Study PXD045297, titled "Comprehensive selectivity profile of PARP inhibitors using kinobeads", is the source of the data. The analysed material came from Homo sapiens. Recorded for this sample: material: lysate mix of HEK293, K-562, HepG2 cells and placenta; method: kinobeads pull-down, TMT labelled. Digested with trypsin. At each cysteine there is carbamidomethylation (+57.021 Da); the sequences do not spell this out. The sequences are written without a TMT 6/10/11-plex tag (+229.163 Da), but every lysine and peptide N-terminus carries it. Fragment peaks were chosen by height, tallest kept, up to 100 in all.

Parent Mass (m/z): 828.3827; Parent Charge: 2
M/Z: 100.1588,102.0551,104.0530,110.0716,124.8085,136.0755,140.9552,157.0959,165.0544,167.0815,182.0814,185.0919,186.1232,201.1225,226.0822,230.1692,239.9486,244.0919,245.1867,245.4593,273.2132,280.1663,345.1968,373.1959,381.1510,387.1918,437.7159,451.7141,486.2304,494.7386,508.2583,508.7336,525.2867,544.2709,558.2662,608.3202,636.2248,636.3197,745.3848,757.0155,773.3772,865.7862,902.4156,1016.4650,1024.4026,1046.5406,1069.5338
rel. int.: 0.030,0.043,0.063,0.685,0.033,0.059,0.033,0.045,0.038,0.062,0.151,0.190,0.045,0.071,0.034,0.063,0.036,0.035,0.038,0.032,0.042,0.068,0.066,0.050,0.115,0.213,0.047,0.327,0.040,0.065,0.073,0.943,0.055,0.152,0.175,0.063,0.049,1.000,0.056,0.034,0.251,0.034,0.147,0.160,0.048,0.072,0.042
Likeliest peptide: DYQHENVVEMY
Confidence in the match: 99%
Elemental formula: C70[13C]4H107N16[15N]O24S
Calculated mass: 1654.7500 Da
Precursor error: +0.5 ppm
Matched intensity: 73%
Cleavages seen: 8 of 10
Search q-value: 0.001
Source protein: Serine/threonine-protein kinase PAK 4 (PAK4, O96013)
Position in protein: 372-382
Taxon: Homo sapiens
Peptide ends: one end was not made by the enzyme
Labelled peaks:
b3	636.32
b6(2+)	508.73
Imm-H	110.07
b5(2+)	451.71
b4	773.38
b7(2+)	558.27
b6	1016.47
y1	182.08
b5	902.42
int(HEN)	381.15
b2	508.26
b1	345.20
Imm-M	104.05
whole tag	230.17
a3	608.32
Imm-Y	136.08
a4	745.38
Imm-E	102.06
int(EN)	244.09
int(EN-H2O)	226.08